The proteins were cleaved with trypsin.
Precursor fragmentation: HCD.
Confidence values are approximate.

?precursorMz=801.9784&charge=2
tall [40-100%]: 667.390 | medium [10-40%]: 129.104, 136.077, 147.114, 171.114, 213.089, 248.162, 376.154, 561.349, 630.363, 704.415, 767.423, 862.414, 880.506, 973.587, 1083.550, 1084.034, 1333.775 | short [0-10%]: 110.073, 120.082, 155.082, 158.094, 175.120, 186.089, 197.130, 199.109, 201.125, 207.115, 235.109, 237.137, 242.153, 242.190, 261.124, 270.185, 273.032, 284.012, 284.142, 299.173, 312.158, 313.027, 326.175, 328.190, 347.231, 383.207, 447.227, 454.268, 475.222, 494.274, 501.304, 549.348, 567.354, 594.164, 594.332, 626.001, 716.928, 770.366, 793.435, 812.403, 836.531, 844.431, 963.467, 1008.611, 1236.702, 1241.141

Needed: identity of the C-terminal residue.
That is lysine (K).

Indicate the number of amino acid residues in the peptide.
Peptide length = 14 residues.

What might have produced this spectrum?
IGVPDIKLHPWVTK
Match probability: 99%

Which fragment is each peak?
110.073	H immonium
129.104	y1-H2O
147.114	y1
171.114	b2
197.130	internal-VP
201.125	internal-VT
213.089	internal-PD
242.190	a3
248.162	y2
270.185	b3
284.142	internal-PW
312.158	internal-VPD
326.175	internal-PDI
347.231	y3
454.268	internal-PDIK
561.349	y9++
567.354	internal-PDIKL
630.363	y5
667.390	y11++
704.415	internal-PDIKLH
716.928	y12++
767.423	y6
836.531	b8
880.506	y7
973.587	b9
1008.611	y8
1236.702	y10
1333.775	y11

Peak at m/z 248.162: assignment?
The ion at m/z 248.162 is y2, corresponding to the last 2 residues (TK), charge 1+.